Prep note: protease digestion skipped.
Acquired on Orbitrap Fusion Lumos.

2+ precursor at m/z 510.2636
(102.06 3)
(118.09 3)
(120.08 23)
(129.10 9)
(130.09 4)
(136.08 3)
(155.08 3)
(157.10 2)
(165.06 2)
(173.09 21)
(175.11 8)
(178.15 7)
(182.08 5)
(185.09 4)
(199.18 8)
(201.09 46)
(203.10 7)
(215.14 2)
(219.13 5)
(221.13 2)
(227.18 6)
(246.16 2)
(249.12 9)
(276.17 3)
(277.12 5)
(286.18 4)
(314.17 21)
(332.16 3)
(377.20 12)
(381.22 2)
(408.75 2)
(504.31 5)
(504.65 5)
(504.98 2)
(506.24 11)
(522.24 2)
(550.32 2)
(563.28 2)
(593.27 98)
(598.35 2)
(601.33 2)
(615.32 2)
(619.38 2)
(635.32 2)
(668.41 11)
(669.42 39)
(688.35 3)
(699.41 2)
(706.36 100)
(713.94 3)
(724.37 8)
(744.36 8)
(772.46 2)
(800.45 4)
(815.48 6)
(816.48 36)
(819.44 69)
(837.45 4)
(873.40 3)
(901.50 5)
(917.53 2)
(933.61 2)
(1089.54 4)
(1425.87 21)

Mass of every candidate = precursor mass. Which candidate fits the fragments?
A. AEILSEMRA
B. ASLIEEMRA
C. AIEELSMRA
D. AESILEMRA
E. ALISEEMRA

AEILSEMRA, choice A. Ion matches (b and y): 8 for A, 3 for B, 4 for C, 5 for D and 3 for E.

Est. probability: 99%
Matched peaks:
ion	m/z
imm. E	102.06
a2	173.09
internal IL-CO	199.18
b2	201.09
internal IL	227.18
y2	246.16
a3	286.18
b3	314.17
y3	377.20
y4	506.24
y5	593.27
y6-H2O	688.35
y6	706.36
y7	819.44